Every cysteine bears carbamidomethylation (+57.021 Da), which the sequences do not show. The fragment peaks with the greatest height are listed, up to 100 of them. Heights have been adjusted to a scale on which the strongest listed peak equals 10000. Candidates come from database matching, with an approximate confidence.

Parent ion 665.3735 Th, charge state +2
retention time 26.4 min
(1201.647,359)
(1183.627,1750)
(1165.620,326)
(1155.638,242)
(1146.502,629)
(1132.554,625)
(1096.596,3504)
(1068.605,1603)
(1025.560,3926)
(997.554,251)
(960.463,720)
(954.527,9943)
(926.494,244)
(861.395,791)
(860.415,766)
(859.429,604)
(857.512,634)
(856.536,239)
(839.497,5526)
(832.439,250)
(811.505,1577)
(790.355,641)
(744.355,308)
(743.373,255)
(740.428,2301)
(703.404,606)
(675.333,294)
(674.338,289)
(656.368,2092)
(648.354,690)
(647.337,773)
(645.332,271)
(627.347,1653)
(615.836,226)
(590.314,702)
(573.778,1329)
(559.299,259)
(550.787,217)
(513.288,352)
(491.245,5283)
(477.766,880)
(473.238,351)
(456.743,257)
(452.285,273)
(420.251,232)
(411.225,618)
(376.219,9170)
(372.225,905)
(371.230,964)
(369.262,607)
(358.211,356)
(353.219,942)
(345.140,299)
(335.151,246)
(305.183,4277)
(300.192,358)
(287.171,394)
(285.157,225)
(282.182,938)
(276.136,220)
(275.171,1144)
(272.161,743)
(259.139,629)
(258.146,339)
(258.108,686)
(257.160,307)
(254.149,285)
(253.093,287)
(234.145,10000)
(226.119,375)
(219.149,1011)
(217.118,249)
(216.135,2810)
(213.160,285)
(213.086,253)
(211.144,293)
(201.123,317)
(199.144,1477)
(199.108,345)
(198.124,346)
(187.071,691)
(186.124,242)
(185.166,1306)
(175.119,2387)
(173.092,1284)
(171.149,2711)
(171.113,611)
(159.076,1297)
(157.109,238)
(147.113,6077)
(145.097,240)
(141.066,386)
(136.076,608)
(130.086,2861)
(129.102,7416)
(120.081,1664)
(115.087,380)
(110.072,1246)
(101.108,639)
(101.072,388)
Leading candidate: VLREELVN[Deamidated]AASK - 0.99
PTMs: deamidation on N8 | Matched intensity: 72% | Cleavages seen: 11 of 11 | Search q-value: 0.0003 | From protein: Molybdopterin oxidoreductase, iron-sulfur binding subunit (MXAN_6079, Q1CZF9) | Residues: 204-215 | Neutral mass: 1328.732 Da
Fragment matches: y1 147.113, y2 234.145, y3 305.183, y4 376.219, y5 491.245, y6 590.314, y7 703.404, y8 832.439, y10++ 559.299, y11++ 615.836, b2 213.160, b3 369.262, b5 627.347, b6 740.428, b7 839.497, b7++ 420.251, b8 954.527, b8++ 477.766, b9 1025.560, b9++ 513.288, b10 1096.596, b11 1183.627, y1-H2O 129.102, y1-NH3 130.086, y2-H2O 216.135, y2-NH3 217.118, y3-H2O 287.171, y4-H2O 358.211, y5-H2O 473.238, y10-NH3++ 550.787, b11-H2O 1165.620, a2 185.166, a7 811.505, a10 1068.605, a11 1155.638, prec-H2O++ 656.368, internal-AS-H2O 141.066, internal-AS 159.076, internal-N[Deamidated]A 187.071, internal-N[Deamidated]AA 258.108, internal-N[Deamidated]AAS 345.140, Imm-K 101.108

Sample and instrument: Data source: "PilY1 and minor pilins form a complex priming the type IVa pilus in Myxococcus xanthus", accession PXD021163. organism=Myxococcus xanthus DK 1622. Sample details: strain: DK1622 derivative. Cleaved with trypsin. Mass spectrometer: Q Exactive.